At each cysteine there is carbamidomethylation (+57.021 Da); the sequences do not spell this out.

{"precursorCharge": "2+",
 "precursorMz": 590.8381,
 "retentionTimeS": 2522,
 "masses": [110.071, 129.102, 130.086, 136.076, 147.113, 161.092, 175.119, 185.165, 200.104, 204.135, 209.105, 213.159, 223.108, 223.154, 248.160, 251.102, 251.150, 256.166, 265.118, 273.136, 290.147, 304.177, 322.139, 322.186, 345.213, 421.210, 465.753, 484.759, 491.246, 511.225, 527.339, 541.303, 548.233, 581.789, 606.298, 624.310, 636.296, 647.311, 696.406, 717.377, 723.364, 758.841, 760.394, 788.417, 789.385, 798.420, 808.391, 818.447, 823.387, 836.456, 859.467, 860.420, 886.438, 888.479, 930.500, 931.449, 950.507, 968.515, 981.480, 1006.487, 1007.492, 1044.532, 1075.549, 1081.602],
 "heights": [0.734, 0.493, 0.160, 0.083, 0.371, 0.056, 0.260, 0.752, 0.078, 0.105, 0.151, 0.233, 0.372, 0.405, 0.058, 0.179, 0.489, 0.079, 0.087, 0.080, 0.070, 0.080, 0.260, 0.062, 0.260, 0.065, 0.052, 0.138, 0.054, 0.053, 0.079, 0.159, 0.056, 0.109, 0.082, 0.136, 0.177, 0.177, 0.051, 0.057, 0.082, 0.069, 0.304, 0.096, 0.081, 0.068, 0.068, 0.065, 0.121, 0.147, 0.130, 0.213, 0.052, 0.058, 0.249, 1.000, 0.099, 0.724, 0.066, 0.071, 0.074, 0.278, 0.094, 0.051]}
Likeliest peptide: VIGTNHTLPTK
Conf.: secure
Calculated mass: 1179.6612 Da | Precursor mass error: +0.4 ppm | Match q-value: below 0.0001 | Neutral mass: 1179.662 Da | Order not fixed by the main ion series: G3-N5, H6-L8
Ion assignments: 110.071: imm. H, 129.102: y1-H2O, 130.086: y1-NH3, 147.113: y1, 185.165: a2, 213.159: b2, 248.160: y2, 345.213: y3, 484.759: y9^2, 541.303: y10^2, 696.406: y6, 818.447: b8-H2O, 836.456: b8, 950.507: y9-H2O, 968.515: y9, 1081.602: y10
Probable second peptide in the scan: HLAAQIEEDR, 2+, precursor 591.30. Ions: 175.119: y1, 251.150: b2, 290.147: y2, 322.186: b3, 548.233: y4, 931.449: y8, 1044.532: y9

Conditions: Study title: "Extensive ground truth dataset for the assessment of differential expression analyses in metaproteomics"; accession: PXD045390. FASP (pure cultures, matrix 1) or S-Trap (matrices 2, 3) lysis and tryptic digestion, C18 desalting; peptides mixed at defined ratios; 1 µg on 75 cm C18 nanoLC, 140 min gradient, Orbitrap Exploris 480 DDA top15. The proteins had been digested by trypsin. The instrument was Orbitrap Exploris 480, and the fragmentation method was HCD.